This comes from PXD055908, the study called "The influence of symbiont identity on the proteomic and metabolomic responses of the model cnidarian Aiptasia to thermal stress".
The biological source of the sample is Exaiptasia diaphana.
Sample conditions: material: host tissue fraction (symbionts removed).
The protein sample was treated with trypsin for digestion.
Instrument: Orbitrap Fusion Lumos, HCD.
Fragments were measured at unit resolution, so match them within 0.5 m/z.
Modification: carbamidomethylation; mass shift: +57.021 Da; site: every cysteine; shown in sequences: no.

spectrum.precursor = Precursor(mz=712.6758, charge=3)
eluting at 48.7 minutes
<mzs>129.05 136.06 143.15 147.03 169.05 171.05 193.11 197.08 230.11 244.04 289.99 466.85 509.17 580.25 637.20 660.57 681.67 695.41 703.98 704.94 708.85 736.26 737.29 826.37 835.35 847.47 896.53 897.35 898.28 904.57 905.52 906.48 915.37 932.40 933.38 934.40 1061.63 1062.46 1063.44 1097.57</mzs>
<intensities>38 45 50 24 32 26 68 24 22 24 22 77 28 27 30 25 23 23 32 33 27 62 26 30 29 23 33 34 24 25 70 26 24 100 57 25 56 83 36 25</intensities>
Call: IDHTLYTACEPVVQTTCK, 99%
Modifications: only the fixed ones
Theoretical neutral mass: 2135.0027 Da
Intensity explained: 45%
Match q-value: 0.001
Organism: Exaiptasia diaphana
Precursor neutral mass: 2135.006 Da
Identified fragments:
m/z 932.40: y8
m/z 466.85: y8++
m/z 736.26: y6
m/z 933.38: y8 13C
m/z 136.06: immonium Y
m/z 129.05: y1-H2O
m/z 897.35: b8-H2O
m/z 637.20: y5
m/z 826.37: b7-H2O or y14-H2O++
m/z 835.35: y7
m/z 509.17: y4
m/z 580.25: b5
m/z 737.29: y6 13C
m/z 147.03: y1
m/z 898.28: b8-H2O 13C
m/z 915.37: b8 or b16++
m/z 289.99: y2-NH3